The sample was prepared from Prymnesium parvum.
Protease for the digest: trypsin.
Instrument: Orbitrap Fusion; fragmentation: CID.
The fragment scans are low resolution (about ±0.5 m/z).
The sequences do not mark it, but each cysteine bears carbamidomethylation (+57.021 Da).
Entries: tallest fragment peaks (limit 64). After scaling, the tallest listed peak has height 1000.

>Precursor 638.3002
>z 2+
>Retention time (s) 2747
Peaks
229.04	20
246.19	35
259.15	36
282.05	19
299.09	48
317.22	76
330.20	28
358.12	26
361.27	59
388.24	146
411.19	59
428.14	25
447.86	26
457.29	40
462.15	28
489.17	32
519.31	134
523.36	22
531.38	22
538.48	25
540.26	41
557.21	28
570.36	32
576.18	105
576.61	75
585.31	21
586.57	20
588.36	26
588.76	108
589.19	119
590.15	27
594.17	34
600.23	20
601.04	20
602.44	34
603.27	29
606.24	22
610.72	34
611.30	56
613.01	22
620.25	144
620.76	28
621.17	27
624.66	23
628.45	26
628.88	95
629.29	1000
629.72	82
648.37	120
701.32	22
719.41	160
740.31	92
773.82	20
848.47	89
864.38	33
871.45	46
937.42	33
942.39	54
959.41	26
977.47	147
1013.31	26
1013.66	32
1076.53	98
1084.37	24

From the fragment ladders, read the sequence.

The precursor's neutral mass is 1274.586 Da, given m/z 638.3002 and charge 2+.

With water plus a proton (19.018) as the starting point, the y ladder from the C-terminus reads:
y2 246.19: +227.17 = possibly A + R, or K/Q + V, or L/I + N
y3 317.22: +71.03 = A
y4 388.24: +71.02 = A
y5 519.31: +131.07 = M
y6 648.37: +129.06 = E
y7 719.41: +71.04 = A
y8 848.47: +129.06 = E
y9 977.47: +129.00 = E
y10 1076.53: +99.06 = V
From the final y ion to the whole peptide (MH+): 199.06 = possibly A + K/Q

Reading from the N-terminal end, the b series starts at a proton (1.007):
b ion 557.21: +556.20 = an unread stretch
b ion 628.45: +71.24 = A

The steps fix [199.06]VEEAEMAA[227.17], where a mass stands for residues that they leave open.

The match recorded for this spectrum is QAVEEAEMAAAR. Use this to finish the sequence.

The gap of 199.06 is QA, calculated 199.096.
The gap of 227.17 is AR, calculated 227.138.
Whole peptide: calculated 1274.593 Da, measured 1274.586.

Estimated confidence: near certain, 99%
Ions assigned: 629.29 prec-H2O++, 719.41 y7, 977.47 y9, 388.24 y4, 519.31 y5, 648.37 y6, 1076.53 y10, 740.31 b7-NH3, 848.47 y8, 317.22 y3, 411.19 b4-NH3, 611.30 b6-NH3, 942.39 b9-NH3, 871.45 b8-NH3, 540.26 b5-NH3, 246.19 y2, 557.21 b5, 628.45 b6, 701.32 y7-H2O, 282.05 b3-NH3